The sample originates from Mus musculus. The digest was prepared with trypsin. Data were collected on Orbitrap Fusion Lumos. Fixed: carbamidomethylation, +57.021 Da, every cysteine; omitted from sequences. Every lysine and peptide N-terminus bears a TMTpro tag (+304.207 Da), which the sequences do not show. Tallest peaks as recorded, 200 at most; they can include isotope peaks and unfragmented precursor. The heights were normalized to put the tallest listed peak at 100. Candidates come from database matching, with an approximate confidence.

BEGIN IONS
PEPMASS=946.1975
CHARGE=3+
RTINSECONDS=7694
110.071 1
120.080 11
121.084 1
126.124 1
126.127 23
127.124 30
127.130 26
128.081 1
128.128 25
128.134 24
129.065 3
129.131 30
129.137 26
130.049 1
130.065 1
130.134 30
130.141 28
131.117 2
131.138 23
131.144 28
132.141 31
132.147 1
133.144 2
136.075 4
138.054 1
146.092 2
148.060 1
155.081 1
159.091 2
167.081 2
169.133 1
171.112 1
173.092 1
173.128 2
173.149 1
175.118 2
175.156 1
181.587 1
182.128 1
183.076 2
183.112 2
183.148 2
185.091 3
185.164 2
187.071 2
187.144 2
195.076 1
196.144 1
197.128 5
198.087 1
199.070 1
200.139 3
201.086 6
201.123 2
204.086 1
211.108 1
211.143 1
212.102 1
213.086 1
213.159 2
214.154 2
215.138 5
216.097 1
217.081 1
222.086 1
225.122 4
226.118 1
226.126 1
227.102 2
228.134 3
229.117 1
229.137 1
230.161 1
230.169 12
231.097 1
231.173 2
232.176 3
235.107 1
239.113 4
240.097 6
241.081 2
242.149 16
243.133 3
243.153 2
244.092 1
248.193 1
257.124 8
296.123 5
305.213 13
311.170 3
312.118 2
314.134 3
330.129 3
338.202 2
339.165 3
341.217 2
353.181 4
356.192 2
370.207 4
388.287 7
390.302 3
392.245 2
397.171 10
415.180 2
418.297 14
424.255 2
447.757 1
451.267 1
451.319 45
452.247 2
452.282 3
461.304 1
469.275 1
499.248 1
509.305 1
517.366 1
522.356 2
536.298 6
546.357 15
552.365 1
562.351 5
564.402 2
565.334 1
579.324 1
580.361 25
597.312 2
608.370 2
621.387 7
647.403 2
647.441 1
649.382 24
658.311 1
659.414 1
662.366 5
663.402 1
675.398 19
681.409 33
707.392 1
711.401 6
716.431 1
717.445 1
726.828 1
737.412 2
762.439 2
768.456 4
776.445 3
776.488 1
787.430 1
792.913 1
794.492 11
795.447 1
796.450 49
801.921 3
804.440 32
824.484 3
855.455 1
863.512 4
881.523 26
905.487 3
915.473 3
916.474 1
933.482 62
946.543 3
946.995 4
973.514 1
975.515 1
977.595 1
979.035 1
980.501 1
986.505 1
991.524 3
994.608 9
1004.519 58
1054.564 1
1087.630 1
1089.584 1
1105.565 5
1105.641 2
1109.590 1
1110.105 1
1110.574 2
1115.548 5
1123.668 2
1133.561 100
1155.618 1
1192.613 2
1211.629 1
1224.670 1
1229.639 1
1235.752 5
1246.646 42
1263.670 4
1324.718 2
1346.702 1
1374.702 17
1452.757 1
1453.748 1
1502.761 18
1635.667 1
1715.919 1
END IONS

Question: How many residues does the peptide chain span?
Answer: 19 residues long.

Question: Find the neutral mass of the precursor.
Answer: M = (m/z − 1.00728) × 3 = 2835.571 Da.

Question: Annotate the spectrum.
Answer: 451.319 is y1 +K | 580.361 is y2 +E | 681.409 is y3 +T | 794.492 is y4 +L | 881.523 is y5 +S | 994.608 is y6 +L | 1235.752 is y8 +LQ | 418.297 is b1 +L | 546.357 is b2 +Q | 675.398 is b3 +E | 804.440 is b4 +E | 933.482 is b5 +E | 1004.519 is b6 +A | 1133.561 is b7 +E | 1246.646 is b8 +L | 1374.702 is b9 +Q | 1502.761 is b10 +Q | 562.351 is y2-H2O | 663.402 is y3-H2O | 776.488 is y4-H2O | 863.512 is y5-H2O | 1105.641 is y7-NH3 | 915.473 is b5-H2O | 986.505 is b6-H2O | 1115.548 is b7-H2O | 390.302 is a1 | 647.403 is a3 | 776.445 is a4 | 905.487 is a5 | 1105.565 is a7 | 1346.702 is a9 | 173.092 is int(EA-CO) | 173.128 is int(LS-CO) | 183.076 is int(EA-H2O) | 183.112 is int(LS-H2O) | 185.164 is int(VL-CO) | 187.144 is int(LT-CO) | 197.128 is int(LT-H2O) | 200.139 is int(QV-CO) | 201.086 is int(EA) | 201.123 is int(LS) | 213.086 is int(TE-H2O) | 213.159 is int(VL) | 214.154 is int(LQ-CO) | 215.138 is int(LT) | 225.122 is int(EL-H2O) | 228.134 is int(QV) | 231.097 is int(TE) | 242.149 is int(LQ) | 243.133 is int(EL) | 257.124 is int(QQ) | 312.118 is int(EEA-H2O) | 330.129 is int(EEA) | 341.217 is int(QVL) | 356.192 is int(QQV) | 370.207 is int(LQQ) | 469.275 is int(LQQV) | 499.248 is int(ELQQ) | 305.213 is intact tag | 126.124 is reporter | 126.127 is reporter | 127.124 is reporter | 127.130 is reporter | 128.128 is reporter | 128.134 is reporter | 129.131 is reporter | 129.137 is reporter | 130.134 is reporter | 130.141 is reporter | 131.138 is reporter | 131.144 is reporter | 132.141 is reporter | 132.147 is reporter | 133.144 is reporter | 226.126 is int(EL-H2O) isotope | 229.137 is int(QV) isotope | 243.153 is int(LQ) isotope | 916.474 is b5-H2O isotope

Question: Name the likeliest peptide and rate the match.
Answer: LQEEEAELQQVLQLSLTEK - high

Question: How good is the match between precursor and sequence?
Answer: The computed m/z is 946.1982; the error is therefore -0.7 ppm.

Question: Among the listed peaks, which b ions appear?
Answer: b1, b2, b3, b4, b5, b6, b7, b8, b9 and b10.

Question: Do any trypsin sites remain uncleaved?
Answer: It has none.